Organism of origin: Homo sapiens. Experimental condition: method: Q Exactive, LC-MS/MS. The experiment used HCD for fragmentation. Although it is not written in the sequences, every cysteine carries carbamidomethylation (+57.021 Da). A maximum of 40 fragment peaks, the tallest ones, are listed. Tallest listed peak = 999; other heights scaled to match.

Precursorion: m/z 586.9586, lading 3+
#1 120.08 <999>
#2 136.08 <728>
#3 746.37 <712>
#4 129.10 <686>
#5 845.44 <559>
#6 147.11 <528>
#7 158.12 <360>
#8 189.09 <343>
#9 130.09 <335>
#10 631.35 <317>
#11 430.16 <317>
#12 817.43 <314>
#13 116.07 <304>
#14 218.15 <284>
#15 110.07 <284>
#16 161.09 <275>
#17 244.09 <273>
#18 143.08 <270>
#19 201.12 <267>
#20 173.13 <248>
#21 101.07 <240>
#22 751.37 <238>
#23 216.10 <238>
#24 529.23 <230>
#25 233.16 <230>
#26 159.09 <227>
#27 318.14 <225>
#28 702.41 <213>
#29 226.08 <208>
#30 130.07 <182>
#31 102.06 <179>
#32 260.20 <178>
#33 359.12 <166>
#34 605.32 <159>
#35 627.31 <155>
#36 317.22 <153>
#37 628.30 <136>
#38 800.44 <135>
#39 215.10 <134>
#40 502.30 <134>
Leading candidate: STFSQYTVVDENAVAK
Posterior probability: 99%
Next best: none
Intensity explained: 68%
Fragment annotation: immonium F at 120.08, immonium Y at 136.08, y7 at 746.37, y1-H2O at 129.10, y8 at 845.44, y1 at 147.11, b2 at 189.09, y1-NH3 at 130.09, y6 at 631.35, DENA internal at 430.16, y2 at 218.15, a2 at 161.09, EN internal at 244.09, y2-NH3 at 201.12, immonium Q at 101.07, SQ internal at 216.10, b3-H2O at 318.14, EN-H2O internal at 226.08, immonium E at 102.06, DEN internal at 359.12, y3 at 317.22, VD internal at 215.10, y5 at 502.30